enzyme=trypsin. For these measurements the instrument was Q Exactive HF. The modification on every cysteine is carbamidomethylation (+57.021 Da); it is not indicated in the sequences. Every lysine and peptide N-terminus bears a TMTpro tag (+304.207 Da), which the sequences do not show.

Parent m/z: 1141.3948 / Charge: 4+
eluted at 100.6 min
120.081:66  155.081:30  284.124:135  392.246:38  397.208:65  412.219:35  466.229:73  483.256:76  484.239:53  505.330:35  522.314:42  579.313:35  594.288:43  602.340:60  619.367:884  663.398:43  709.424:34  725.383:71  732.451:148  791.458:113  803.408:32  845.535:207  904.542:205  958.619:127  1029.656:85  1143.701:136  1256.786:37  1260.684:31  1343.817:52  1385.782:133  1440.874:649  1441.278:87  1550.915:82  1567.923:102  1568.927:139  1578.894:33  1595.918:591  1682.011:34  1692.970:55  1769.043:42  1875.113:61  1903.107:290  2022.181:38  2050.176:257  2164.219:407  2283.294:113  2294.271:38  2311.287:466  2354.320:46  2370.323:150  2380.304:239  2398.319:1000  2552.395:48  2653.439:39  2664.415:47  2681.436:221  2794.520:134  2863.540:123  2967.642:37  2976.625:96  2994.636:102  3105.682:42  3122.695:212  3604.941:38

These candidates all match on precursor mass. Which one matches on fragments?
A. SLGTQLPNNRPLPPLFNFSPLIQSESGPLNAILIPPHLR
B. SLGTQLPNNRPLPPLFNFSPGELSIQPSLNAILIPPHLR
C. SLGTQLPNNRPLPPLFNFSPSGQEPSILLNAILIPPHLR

The answer is B, SLGTQLPNNRPLPPLFNFSPGELSIQPSLNAILIPPHLR.

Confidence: 0.99
Interpreted peaks: {"b19": 2398.319, "y5": 619.367, "y13": 1440.874, "b12": 1595.918, "b18": 2311.287, "b17": 2164.219, "b15": 1903.107, "b16": 2050.176, "b19-H2O": 2380.304, "b22": 2681.436, "b26": 3122.695, "y7": 845.535, "b6": 904.542, "a19": 2370.323, "y6": 732.451, "y14": 1568.927, "y10": 1143.701, "internal-PGE": 284.124, "b23": 2794.520, "b10": 1385.782, "y8": 958.619, "b24-H2O": 2863.540, "a18": 2283.294, "b5": 791.458, "b25": 2994.636, "a12": 1567.923, "b25-H2O": 2976.625, "b24++": 1441.278, "y9": 1029.656, "y14-H2O": 1550.915, "internal-PSLNA": 483.256, "immonium F": 120.081, "internal-PGEL": 397.208, "a15": 1875.113, "y5-NH3": 602.340, "b13": 1692.970, "internal-PGELS": 484.239, "y12": 1343.817, "b21": 2552.395, "b22-NH3": 2664.415, "b4": 663.398, "b26-NH3": 3105.682, "y4": 522.314, "y16": 1769.043, "a22": 2653.439, "b18-NH3": 2294.271, "b31": 3604.941, "b1": 392.246, "a16": 2022.181, "y27": 2967.642, "y11": 1256.786, "b2": 505.330, "internal-PSLN": 412.219, "y15": 1682.011, "b12-NH3": 1578.894, "internal-PG": 155.081}